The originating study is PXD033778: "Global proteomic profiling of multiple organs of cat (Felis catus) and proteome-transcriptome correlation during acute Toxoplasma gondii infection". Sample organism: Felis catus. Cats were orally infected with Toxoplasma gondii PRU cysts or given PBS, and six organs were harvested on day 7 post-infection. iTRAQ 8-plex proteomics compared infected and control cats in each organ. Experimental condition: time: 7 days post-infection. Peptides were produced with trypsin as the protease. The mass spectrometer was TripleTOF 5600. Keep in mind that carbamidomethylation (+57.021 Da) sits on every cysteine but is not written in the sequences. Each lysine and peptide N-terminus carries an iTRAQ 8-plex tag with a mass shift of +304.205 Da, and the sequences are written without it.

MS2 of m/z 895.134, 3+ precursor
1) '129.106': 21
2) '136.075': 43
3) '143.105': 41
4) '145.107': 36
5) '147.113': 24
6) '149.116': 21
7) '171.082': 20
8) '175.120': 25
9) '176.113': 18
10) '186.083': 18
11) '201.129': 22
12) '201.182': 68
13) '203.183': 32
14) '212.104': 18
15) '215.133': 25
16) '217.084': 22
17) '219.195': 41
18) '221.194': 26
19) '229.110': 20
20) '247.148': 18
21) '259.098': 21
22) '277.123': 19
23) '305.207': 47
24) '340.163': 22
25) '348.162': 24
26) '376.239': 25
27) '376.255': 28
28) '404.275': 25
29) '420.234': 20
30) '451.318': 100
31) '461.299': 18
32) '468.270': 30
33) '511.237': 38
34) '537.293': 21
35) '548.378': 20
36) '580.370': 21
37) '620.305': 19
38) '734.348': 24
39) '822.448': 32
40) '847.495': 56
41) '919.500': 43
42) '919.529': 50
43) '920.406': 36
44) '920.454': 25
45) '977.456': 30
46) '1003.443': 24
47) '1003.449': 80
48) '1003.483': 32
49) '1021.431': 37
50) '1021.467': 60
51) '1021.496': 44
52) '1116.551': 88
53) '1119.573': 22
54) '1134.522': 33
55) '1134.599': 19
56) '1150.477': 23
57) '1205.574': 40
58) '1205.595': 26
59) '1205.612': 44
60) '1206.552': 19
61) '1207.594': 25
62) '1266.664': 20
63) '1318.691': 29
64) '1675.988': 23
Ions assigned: 451.318 (y1 +K) | 580.370 (y2 +E) | 822.448 (y4 +NQ) | 919.529 (y5 +P) | 1119.573 (y7 +EA) | 1266.664 (y8 +F) | 376.255 (b1 +A) | 734.348 (b4 +EDN) | 1021.467 (b7 +ADT) | 1205.595 (b9 +LA) | 1318.691 (b10 +L) | 1003.449 (b7-H2O) | 1116.551 (b8-H2O) | 340.163 (internal PNQ)
Proposed peptide: AEDNADTLALVFEAPNQEK
Reliability: 99%
Molecular formula: C103[13C]14H187N29[15N]2O40 | Calculated monoisotopic mass: 2682.3962 Da | Explained intensity: 29% | Bonds covered: 11 of 18 | Protein match: DNA sliding clamp PCNA (PCNA, A0ABI7XM71) | Residues: 141-159 | Neutral mass: 2682.380 Da | Order not shown by the fragments: E2-N4, A5-T7, L8-A9, E13-A14, N16-Q17